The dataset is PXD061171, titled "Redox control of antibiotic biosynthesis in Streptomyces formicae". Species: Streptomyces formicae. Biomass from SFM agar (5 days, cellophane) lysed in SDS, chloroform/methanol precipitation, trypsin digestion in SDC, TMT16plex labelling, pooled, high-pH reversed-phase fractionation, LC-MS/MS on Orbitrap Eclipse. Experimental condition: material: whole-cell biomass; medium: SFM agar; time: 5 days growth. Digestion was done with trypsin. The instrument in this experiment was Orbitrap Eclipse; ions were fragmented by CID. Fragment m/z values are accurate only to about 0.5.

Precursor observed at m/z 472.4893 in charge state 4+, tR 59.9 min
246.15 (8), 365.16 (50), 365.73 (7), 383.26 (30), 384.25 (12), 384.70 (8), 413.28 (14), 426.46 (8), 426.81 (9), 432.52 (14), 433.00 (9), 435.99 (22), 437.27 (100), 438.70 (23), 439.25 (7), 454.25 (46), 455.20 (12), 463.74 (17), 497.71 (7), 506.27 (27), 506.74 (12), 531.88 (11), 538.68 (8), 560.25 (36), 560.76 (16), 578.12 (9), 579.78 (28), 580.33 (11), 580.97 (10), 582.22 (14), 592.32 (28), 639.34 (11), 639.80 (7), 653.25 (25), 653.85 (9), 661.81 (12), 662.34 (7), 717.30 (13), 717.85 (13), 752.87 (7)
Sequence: [+304.2071]-TGEHFWGWQAHAR (99%)
Modified residues: a TMTpro tag on the N-terminus; Explained intensity: 67%; Bonds covered: 9 of 12; Observed mass: 1885.928 Da
Assigned peaks:
246.15,y2
383.26,y3
454.25,y4
582.22,y5
384.70,y6²⁺
413.28,y7²⁺
506.27,y8²⁺
579.78,y9²⁺
592.32,b3
438.70,b5²⁺
531.88,b6²⁺
560.25,b7²⁺
653.25,b8²⁺
717.85,b9²⁺
752.87,b10²⁺
437.27,y4-NH3
365.16,y3-H2O or b4²⁺
455.20,y4+i